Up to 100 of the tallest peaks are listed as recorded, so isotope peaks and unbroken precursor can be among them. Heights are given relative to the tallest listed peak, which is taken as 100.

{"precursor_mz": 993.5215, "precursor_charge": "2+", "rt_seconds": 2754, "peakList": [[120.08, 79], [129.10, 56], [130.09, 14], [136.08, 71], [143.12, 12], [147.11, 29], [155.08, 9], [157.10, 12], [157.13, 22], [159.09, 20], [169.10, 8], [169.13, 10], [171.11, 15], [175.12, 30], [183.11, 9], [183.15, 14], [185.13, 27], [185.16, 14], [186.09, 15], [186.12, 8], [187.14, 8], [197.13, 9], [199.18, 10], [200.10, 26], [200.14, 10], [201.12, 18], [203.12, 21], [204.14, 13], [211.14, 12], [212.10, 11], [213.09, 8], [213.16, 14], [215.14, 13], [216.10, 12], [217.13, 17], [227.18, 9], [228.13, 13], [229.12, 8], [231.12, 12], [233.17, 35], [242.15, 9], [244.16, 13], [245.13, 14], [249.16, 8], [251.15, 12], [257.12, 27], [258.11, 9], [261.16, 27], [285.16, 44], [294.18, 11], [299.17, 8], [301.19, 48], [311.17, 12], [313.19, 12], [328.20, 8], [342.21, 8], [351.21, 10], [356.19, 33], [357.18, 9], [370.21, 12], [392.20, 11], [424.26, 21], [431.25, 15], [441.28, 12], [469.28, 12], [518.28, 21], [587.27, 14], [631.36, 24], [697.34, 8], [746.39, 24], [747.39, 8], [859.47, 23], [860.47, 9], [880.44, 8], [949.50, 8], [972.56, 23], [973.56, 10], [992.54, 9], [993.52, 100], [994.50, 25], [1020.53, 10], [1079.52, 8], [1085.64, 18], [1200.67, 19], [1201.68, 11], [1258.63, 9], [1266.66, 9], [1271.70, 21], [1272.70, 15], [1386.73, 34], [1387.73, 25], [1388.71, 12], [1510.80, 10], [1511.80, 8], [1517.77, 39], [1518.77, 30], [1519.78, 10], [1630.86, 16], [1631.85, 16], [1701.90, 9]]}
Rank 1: VGQALMDADIIIDLSHFK (confidence 0.99)
Elemental formula: C89H144N22O27S | Cleavages seen: 15 of 17 | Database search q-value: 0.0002
Labelled peaks:
147.11 y_1+
294.18 y_2+
518.28 y_4+
631.36 y_5+
746.39 y_6+
859.47 y_7+
972.56 y_8+
1085.64 y_9+
1200.67 y_10+
1271.70 y_11+
1386.73 y_12+
1517.77 y_13+
1630.86 y_14+
1701.90 y_15+
157.10 b_2+
285.16 b_3+
356.19 b_4+
469.28 b_5+
130.09 y_1-NH3+
129.10 a_2+
328.20 a_4+
441.28 a_5+
993.52 p++
257.12 internal GQA
313.19 internal QAL
370.21 internal GQAL
120.08 Imm-F
747.39 y_6+ M+1
860.47 y_7+ M+1
973.56 y_8+ M+1
1201.68 y_10+ M+1
1272.70 y_11+ M+1
1387.73 y_12+ M+1
1518.77 y_13+ M+1
1519.78 y_13+ M+2

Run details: Protease: trypsin. For these measurements the instrument was Q Exactive HF and fragmentation was done by HCD.